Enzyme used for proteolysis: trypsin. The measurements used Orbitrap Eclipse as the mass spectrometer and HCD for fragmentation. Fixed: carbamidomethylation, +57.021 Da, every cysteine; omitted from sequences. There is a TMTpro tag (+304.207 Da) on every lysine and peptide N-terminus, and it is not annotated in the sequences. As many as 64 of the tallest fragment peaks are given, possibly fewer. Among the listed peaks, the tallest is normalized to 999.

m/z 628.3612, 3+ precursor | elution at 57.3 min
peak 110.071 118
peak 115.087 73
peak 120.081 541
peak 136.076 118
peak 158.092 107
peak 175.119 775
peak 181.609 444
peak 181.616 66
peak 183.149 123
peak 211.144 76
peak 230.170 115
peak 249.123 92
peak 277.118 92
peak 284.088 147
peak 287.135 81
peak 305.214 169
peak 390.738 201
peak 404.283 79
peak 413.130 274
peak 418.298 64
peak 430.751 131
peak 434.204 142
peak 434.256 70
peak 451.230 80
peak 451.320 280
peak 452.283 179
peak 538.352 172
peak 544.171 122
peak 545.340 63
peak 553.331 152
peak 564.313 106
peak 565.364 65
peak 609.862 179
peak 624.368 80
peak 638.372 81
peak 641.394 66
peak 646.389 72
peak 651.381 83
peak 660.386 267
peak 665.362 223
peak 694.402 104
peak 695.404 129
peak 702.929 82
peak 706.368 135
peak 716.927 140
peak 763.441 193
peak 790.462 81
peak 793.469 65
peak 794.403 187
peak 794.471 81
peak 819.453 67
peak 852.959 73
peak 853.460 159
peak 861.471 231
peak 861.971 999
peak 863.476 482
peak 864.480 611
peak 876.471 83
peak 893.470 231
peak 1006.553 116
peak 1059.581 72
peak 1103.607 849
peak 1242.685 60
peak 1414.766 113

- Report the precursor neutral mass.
  That works out to 1882.062 Da: (m/z − 1.00728) × 3.

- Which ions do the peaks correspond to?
  120.081 → imm. F
158.092 → y1-NH3
175.119 → y1
183.149 → internal PL-CO
211.144 → internal PL
249.123 → internal FE-CO
277.118 → internal FE
287.135 → y2-NH3
305.214 → whole tag
390.738 → b4++
430.751 → b5-NH3++
434.204 → y3-NH3
451.230 → y3
452.283 → b1
545.340 → b7++
553.331 → b2
564.313 → y4
609.862 → b8++
624.368 → b3
651.381 → b9-H2O++
660.386 → b9++
665.362 → y5
716.927 → b10++
763.441 → b4-NH3
790.462 → b11++
794.403 → y6
893.470 → y7
1006.553 → y8
1103.607 → y9
1242.685 → y10-NH3
1414.766 → y12-NH3

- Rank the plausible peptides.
  FTARPLVETIFER
Reliability: almost certain, 99%

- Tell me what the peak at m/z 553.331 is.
  m/z 553.331 = b2; the first 2 residues (FT), charge 1+.

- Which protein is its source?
  Kinesin-like protein KIF2A (KIF2A, O00139), residues 292 to 304.

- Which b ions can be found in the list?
  b1, b2, b3, b4, b7, b8, b9, b10 and b11.